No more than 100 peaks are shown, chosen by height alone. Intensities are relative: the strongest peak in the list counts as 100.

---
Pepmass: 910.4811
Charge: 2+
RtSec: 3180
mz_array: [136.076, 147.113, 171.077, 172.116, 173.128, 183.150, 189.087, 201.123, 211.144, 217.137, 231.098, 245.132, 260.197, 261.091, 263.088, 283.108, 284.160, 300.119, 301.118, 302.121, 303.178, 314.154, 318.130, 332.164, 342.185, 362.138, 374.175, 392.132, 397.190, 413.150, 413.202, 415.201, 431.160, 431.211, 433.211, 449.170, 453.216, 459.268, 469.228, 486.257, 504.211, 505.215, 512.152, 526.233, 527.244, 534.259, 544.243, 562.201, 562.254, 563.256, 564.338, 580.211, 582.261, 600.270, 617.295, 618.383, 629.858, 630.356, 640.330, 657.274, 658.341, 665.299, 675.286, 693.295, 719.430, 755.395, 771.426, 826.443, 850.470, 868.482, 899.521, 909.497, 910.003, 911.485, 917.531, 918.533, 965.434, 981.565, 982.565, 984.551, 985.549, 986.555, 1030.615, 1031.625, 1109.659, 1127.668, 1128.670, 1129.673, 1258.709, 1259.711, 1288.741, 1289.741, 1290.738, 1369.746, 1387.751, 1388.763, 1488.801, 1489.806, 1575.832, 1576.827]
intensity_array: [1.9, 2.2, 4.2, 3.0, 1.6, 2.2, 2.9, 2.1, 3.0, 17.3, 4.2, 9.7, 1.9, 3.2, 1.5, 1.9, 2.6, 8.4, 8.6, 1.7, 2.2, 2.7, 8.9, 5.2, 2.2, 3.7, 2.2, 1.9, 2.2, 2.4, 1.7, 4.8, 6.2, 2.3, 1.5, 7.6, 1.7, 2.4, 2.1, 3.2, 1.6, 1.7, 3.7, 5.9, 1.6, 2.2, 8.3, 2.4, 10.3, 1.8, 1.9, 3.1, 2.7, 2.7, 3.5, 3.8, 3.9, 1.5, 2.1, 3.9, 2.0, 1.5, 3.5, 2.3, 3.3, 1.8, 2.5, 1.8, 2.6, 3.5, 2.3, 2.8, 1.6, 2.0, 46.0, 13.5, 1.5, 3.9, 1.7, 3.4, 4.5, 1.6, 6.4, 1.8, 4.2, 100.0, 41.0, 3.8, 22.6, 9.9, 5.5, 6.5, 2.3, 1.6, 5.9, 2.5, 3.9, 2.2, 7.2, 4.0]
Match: MLSTEMPLPTTGSTLLK (confidence 0.99)
Modified residues: none | Formula: C79H138N18O26S2 | Error: +0.3 ppm | Bonds covered: 11 of 16 | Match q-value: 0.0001 | Taxon: Synechocystis sp.
Explained peaks: {"147.113": "y1", "171.077": "internal ST-H2O", "173.128": "internal LS-CO", "183.150": "internal PL-CO", "189.087": "internal ST", "201.123": "internal LS", "211.144": "internal PL", "217.137": "a2", "231.098": "internal TE", "245.132": "b2", "260.197": "y2", "261.091": "internal EM", "300.119": "internal STE-H2O", "314.154": "b3-H2O", "318.130": "internal STE", "332.164": "b3", "342.185": "internal MPL", "362.138": "internal TEM", "415.201": "b4-H2O", "431.211": "internal LSTE", "433.211": "b4", "449.170": "internal STEM", "459.268": "y9++", "534.259": "a5", "544.243": "b5-H2O", "562.254": "b5", "563.256": "b5 isotope", "564.338": "y11++", "618.383": "y6", "629.858": "y12++", "630.356": "y12++ isotope", "665.299": "a6", "675.286": "b6-H2O", "693.295": "b6", "719.430": "y7", "899.521": "y9-H2O", "917.531": "y9", "918.533": "y9 isotope", "1030.615": "y10", "1031.625": "y10 isotope", "1109.659": "y11-H2O", "1127.668": "y11", "1128.670": "y11 isotope", "1129.673": "y11 2nd isotope", "1258.709": "y12", "1259.711": "y12 isotope", "1369.746": "y13-H2O", "1387.751": "y13", "1388.763": "y13 isotope", "1488.801": "y14", "1489.806": "y14 isotope", "1575.832": "y15", "1576.827": "y15 isotope"}

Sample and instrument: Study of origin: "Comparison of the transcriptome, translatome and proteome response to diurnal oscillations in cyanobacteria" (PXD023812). Organism(s): Synechocystis sp. PCC 6803 substr. GT-I. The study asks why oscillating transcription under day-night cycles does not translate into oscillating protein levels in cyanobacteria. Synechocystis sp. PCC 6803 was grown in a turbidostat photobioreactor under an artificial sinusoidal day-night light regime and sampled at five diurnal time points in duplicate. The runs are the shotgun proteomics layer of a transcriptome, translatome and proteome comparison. Proteins were digested with trypsin. Peptides were fragmented with HCD and the spectra were recorded on Q Exactive HF.